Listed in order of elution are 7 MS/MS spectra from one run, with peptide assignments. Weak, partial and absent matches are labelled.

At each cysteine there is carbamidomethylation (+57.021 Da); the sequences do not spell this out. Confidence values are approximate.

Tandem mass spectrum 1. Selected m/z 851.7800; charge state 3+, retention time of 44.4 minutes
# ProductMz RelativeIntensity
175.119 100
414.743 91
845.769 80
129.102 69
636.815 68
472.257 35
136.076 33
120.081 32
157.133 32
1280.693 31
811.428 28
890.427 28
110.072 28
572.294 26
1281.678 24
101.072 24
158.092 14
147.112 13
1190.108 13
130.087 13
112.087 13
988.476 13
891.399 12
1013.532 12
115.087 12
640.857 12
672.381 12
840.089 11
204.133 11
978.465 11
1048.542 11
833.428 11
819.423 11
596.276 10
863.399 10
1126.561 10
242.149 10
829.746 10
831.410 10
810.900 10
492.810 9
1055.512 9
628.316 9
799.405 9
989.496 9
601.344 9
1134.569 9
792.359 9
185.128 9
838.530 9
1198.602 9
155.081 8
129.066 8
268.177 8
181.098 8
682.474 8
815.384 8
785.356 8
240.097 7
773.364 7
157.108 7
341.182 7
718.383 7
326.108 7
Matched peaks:
- y1+ +R, 175.119
- y5+, 601.344
- y6+ +A, 672.381
- y7++ +R, 414.743
- y8++ +D, 472.257
- y10++ +AE, 572.294
- y11++ +E, 636.815
- y17++, 978.465
- y20++ +IQA, 1134.569
- y21++ +K, 1198.602
- b7+, 838.530
- b11+, 1280.693
- b11++, 640.857
- y1-H2O+, 157.108
- y1-NH3+, 158.092
- y9-NH3+, 1055.512
- y10-NH3+, 1126.561
- y11-NH3++, 628.316
- y14-NH3++, 785.356
- y21-NH3++, 1190.108
- b2-NH3+, 268.177
- precursor-NH3+++, 845.769
- AL-CO internal, 157.133
- AL internal, 185.128
- IQ internal, 242.149
- Imm-Q, 101.072
- Imm-R-NH3, 112.087
Ranking:
  RKIQALQQQADEAEDRAQGLQR selected as M+1 | high
Monoisotopic mass: 2551.3215 Da
Cleavages seen: 11 of 21
Source protein: Tropomyosin alpha-4 chain (TPM4, P67936)
Observed mass: 2552.318 Da (M+1 peak)

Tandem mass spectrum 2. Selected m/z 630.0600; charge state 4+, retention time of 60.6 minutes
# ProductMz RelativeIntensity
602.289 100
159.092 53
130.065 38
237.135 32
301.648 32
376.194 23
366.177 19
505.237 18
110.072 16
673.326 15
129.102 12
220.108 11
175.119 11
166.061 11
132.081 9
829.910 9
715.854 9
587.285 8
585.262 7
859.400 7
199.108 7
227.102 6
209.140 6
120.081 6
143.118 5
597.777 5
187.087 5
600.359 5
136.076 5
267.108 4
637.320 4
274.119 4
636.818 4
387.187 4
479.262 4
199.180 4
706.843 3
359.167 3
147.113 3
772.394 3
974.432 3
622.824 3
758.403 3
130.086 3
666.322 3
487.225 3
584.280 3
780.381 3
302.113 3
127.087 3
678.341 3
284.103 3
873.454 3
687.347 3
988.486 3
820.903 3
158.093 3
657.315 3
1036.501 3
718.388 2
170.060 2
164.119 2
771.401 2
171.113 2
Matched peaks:
- y1+ +R, 175.119
- y3+ +SN, 376.194
- y4+ +E, 505.237
- y5+ +P, 602.289
- y5++, 301.648
- y6+ +A, 673.326
- y7+ +W, 859.400
- y8+ +D, 974.432
- b2+ +VH, 237.135
- b3+ +E, 366.177
- b4+ +L, 479.262
- b7+ +KEH, 873.454
- b8+ +N[Deamidated], 988.486
- b10++ +GQ, 587.285
- b11++ +V, 636.818
- b12++ +T, 687.347
- b13++ +G, 715.854
- b14++ +I, 772.394
- b15++ +D, 829.910
- y1-NH3+, 158.093
- y3-NH3+, 359.167
- y4-H2O+, 487.225
- y5-H2O+, 584.280
- y5-NH3+, 585.262
- b6-H2O+, 718.388
- b12-H2O++, 678.341
- b13-H2O++, 706.843
- b15-H2O++, 820.903
- a2+, 209.140
- GI-CO internal, 143.118
- GI internal, 171.113
- PE-CO internal, 199.108
- PE internal, 227.102
- HE internal, 267.108
- DW-CO internal, 274.119
- DW internal, 302.113
- TGID internal, 387.187
- Imm-H, 110.072
- Imm-W, 159.092
- b11++ iso1, 637.320
Ranking:
  VHELKEHN[Deamidated]GQVTGIDWAPESNR | very high
Monoisotopic mass: 2516.2044 Da
Error: +2.6 ppm
Cleavages seen: 16 of 21
Source protein: Actin-related protein 2/3 complex subunit 1B (ARPC1B, O15143)
Observed mass: 2516.211 Da

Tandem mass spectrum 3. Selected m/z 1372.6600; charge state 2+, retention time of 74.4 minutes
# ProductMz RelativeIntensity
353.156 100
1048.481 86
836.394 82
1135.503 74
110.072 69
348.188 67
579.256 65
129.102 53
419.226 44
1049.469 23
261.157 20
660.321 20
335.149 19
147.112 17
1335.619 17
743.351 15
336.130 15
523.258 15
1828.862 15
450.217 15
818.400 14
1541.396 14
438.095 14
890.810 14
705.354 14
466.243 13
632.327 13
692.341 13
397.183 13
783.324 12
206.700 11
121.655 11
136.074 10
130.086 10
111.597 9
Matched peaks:
- y1+ +K, 147.112
- y3+ +GG, 261.157
- y4+ +S, 348.188
- y5+ +A, 419.226
- y6+ +C, 579.256
- y7+ +L, 692.341
- y9+ +GS, 836.394
- y11+ +PD, 1048.481
- y12+ +S, 1135.503
- y14+ +TV, 1335.619
- b3+ +TNH, 353.156
- b4+ +I, 466.243
- b5+ +G, 523.258
- b6+ +H, 660.321
- b8+ +TG, 818.400
- y1-H2O+, 129.102
- y1-NH3+, 130.086
- b3-H2O+, 335.149
- b3-NH3+, 336.130
- b7-H2O+, 743.351
- a6+, 632.327
- Imm-H, 110.072
- Imm-Y, 136.074
Ranking:
  TNHIGHTGYLNTVTVSPDGSLCASGGK selected as M+1 | high
Monoisotopic mass: 2742.3031 Da
Cleavages seen: 15 of 26
Source protein: Small ribosomal subunit protein RACK1 (RACK1, P63244)
Observed mass: 2743.305 Da (M+1 peak)

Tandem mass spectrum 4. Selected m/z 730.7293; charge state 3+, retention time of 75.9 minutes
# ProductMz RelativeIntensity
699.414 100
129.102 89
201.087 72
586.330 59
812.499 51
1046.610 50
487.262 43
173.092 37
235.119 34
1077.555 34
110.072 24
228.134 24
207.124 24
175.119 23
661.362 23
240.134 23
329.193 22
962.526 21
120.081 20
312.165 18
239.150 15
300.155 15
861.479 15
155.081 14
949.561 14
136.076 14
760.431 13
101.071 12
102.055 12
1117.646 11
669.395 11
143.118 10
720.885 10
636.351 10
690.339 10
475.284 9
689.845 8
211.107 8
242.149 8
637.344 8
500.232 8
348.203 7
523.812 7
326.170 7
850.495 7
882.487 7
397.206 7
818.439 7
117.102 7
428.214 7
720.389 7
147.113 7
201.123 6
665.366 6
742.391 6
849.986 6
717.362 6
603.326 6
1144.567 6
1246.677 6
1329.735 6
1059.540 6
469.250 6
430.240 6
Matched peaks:
- y1+ +R, 175.119
- y3+ +PG, 329.193
- y4+ +T, 430.240
- y5+ +G, 487.262
- y6+ +V, 586.330
- y7+ +I, 699.414
- y8+ +I, 812.499
- y9+ +H, 949.561
- y9++, 475.284
- y10+ +P, 1046.610
- y10++, 523.812
- y11+ +A, 1117.646
- b2+ +AE, 201.087
- b3+ +V, 300.155
- b4+ +Q, 428.214
- b6+ +KL, 669.395
- b10+, 1144.567
- b12++ +PH, 689.845
- y3-NH3+, 312.165
- y5-H2O+, 469.250
- y13-CH4SO+, 1329.735
- a2+, 173.092
- PG internal, 155.081
- PH-CO internal, 207.124
- VQ internal, 228.134
- PH internal, 235.119
- LQ internal, 242.149
- PHI internal, 348.203
- Imm-Q, 101.071
- Imm-E, 102.055
- Imm-H, 110.072
Ranking:
  AEVQKLQM[Oxidation]EAPHIIVGTPGR | very high
Monoisotopic mass: 2189.1627 Da
Error: +1.6 ppm
Cleavages seen: 14 of 19
Source protein: Eukaryotic initiation factor 4A-I (EIF4A1, P60842)
Observed mass: 2189.166 Da

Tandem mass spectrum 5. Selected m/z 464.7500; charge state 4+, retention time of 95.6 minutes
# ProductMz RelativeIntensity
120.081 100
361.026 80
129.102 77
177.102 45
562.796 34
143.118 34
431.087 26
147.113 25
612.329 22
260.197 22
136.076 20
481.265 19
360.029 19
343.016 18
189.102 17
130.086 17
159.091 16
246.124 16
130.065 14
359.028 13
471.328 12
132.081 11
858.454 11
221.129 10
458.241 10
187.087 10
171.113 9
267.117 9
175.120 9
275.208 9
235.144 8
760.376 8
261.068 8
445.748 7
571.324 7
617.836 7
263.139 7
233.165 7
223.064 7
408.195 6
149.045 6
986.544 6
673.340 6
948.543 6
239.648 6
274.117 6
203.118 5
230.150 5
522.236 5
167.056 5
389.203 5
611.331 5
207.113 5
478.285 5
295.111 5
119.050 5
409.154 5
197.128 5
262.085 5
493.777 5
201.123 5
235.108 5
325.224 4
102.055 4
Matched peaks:
- y1+ +K, 147.113
- y2+ +L, 260.197
- y8+, 948.543
- y10++ +SW, 611.331
- b2+ +M[Oxidation]F, 295.111
- b3+ +I, 408.195
- b5+ +GG, 522.236
- y1-H2O+, 129.102
- y1-NH3+, 130.086
- b5-CH4SO+, 458.241
- b6-CH4SO+, 571.324
- a2+, 267.117
- Imm-F, 120.081
- Imm-W, 159.091
Ranking:
  M[Oxidation]FIGGLSWDTTKKDLK | high
Monoisotopic mass: 1854.9550 Da
Error: +8.6 ppm
Cleavages seen: 7 of 15
Source protein: Heterogeneous nuclear ribonucleoprotein D0 (HNRNPD, Q14103)
Observed mass: 1854.971 Da

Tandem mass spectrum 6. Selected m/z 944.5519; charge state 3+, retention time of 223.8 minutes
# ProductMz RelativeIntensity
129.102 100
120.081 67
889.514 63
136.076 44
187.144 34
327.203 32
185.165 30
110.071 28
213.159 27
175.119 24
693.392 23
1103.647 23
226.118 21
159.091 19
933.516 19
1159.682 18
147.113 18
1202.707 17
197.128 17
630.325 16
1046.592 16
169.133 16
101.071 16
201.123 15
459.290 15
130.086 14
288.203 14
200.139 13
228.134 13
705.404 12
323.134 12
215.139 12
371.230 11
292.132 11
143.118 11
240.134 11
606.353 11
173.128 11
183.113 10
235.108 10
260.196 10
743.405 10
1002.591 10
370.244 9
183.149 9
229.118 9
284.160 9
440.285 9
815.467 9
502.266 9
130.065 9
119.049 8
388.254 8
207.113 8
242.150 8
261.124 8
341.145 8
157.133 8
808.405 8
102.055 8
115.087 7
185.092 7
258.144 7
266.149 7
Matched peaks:
- y1+ +K, 147.113
- y2+ +L, 260.196
- y3+ +Q, 388.254
- y4+ +A, 459.290
- y5+ +F, 606.353
- y6+ +S, 693.392
- y8+ +PV, 889.514
- y9+ +L, 1002.591
- y10+ +T, 1103.647
- y11+ +V, 1202.707
- b2+ +LV, 213.159
- b3+ +N, 327.203
- b4+ +L, 440.285
- b6+ +QH, 705.404
- b8+ +LD, 933.516
- b9+ +L, 1046.592
- b10+ +L, 1159.682
- b14++, 815.467
- y1-H2O+, 129.102
- y1-NH3+, 130.086
- y3-H2O+, 370.244
- y3-NH3+, 371.230
- a2+, 185.165
- PV-CO internal, 169.133
- VT-CO internal, 173.128
- VT-H2O internal, 183.113
- TL-CO internal, 187.144
- PV internal, 197.128
- NL-CO internal, 200.139
- VT internal, 201.123
- SF-CO internal, 207.113
- TL internal, 215.139
- NL internal, 228.134
- LD internal, 229.118
- SF internal, 235.108
- LQ internal, 242.150
- PVS-H2O internal, 266.149
- PVS internal, 284.160
- PVSFA internal, 502.266
- PVSFAQ internal, 630.325
- Imm-Q, 101.071
- Imm-H, 110.071
- Imm-F, 120.081
Ranking:
  LVNLQHLDLLNN[Deamidated]KLVTLPVSFAQLK | moderate
  LVNLQHLDLLN[Deamidated]NKLVTLPVSFAQLK | very low
The doubt is over which residue is modified.
Source protein: Leucine-rich repeat-containing protein 59 (LRRC59, Q96AG4)
Observed mass: 2830.634 Da

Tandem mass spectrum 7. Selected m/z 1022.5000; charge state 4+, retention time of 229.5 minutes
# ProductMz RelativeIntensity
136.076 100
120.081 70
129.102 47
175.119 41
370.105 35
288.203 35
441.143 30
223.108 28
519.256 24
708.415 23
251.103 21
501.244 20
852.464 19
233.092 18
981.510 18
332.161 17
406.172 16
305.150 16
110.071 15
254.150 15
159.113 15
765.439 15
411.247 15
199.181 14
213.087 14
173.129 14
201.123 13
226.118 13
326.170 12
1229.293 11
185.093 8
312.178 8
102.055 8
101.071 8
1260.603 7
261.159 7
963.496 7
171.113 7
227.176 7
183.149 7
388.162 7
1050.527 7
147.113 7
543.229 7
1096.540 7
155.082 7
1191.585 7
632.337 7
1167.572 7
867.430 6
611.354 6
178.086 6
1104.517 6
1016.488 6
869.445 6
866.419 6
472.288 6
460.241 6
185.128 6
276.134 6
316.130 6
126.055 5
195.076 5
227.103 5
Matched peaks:
- y1+ +R, 175.119
- y2+ +H, 312.178
- y3+ +V, 411.247
- y6+ +PSI, 708.415
- y7+ +G, 765.439
- y8+ +S, 852.464
- y9+ +E, 981.510
- y10+ +D, 1096.540
- y15++, 866.419
- b2+ +YS, 251.103
- y9-H2O+, 963.496
- b2-H2O+, 233.092
- b3-H2O+, 332.161
- a2+, 223.108
- GP internal, 155.082
- SI-CO internal, 173.129
- PS internal, 185.093
- LA internal, 185.128
- IL-CO internal, 199.181
- SI internal, 201.123
- IL internal, 227.176
- FQ internal, 276.134
- QQM internal, 388.162
- Imm-Q, 101.071
- Imm-E, 102.055
- Imm-H, 110.071
- Imm-F, 120.081
- Imm-Y, 136.076
Ranking:
  YSVWVGGSILASLSTFQQMWISKQEYDESGPSIVHR selected as M+1 | very low
  YSVWVGGSILASLSTFQQMWISKQ[Deamidated]EYDESGPSIVHR | very low
  YSVWVGGSILASLSTFQQ[Deamidated]MWISKQEYDESGPSIVHR | very low
  YSVWVGGSILASLSTFQ[Deamidated]QMWISKQEYDESGPSIVHR | very low
Observed mass: 4085.971 Da (M+1 peak)

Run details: The sample material stems from Homo sapiens. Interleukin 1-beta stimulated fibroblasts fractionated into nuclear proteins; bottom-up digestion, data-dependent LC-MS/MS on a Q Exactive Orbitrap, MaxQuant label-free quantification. Recorded for this sample: material: fibroblast cells; treatment: interleukin 1-beta; extract: nuclear protein fraction; method: data-dependent LC-MS/MS, Q Exactive, label-free. Digestion was done with trypsin. Fragmentation technique: HCD.